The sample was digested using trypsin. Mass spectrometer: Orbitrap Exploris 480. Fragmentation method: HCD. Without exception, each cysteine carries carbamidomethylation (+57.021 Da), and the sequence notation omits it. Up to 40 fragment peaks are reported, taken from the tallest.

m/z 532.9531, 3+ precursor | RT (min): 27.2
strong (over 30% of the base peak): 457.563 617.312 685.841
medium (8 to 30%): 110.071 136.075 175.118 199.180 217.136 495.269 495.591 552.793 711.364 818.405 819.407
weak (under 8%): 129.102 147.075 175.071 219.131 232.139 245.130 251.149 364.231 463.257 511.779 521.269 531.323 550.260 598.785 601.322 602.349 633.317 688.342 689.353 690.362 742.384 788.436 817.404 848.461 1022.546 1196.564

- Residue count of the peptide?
  It contains 13 residues.

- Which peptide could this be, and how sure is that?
  LIHEDGIIRPYDR (prob. 0.99)

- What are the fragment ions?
  175.118 = y1, 550.260 = y4, 552.793 = y9^2, 617.312 = y10^2, 685.841 = y11^2, 457.563 = y11^3, 742.384 = y12^2, 364.231 = b3, 199.180 = a2, 110.071 = imm H, 136.075 = imm Y